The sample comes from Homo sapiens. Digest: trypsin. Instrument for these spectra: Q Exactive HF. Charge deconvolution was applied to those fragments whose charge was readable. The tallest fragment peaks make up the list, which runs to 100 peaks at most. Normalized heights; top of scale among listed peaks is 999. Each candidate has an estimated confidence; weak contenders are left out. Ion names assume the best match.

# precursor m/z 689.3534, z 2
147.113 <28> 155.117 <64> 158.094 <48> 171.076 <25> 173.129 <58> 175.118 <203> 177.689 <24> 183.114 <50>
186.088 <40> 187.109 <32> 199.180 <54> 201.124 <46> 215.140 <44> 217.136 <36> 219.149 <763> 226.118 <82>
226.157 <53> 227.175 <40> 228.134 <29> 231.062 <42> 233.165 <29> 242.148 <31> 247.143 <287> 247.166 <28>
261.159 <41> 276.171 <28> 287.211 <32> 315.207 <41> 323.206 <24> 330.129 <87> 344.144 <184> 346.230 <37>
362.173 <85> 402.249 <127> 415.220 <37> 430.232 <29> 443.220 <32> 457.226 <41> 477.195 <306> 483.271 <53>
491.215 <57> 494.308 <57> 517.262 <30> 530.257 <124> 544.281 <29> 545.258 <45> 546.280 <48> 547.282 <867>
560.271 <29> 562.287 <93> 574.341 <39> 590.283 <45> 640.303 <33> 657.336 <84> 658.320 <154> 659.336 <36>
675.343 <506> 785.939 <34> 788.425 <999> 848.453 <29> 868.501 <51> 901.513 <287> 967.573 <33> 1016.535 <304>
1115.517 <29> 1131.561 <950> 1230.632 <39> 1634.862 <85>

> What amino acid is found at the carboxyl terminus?
R, that is, arginine.

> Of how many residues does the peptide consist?
Its length is 12 residues.

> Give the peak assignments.
788.425 -> y7, 1131.561 -> y10, 547.282 -> y5, 219.149 -> a2, 675.343 -> y6, 477.195 -> b4, 1016.535 -> y9, 247.143 -> b2, 901.513 -> y8, 175.118 -> y1, 344.144 -> internal DDI, 658.320 -> y6-NH3, 530.257 -> y5-NH3, 562.287 -> a5, 330.129 -> internal VDD, 362.173 -> b3, 657.336 -> y6-H2O, 226.118 -> internal QP, 199.180 -> internal II-CO, 158.094 -> y1-NH3, 590.283 -> b5, 231.062 -> internal DD, 457.226 -> internal DDII, 227.175 -> internal II, 1230.632 -> y11, 242.148 -> internal IQ, 276.171 -> y2

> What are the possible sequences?
FVDDIIQPSSTR
Posterior probability: 99%
Competing matches: none in contention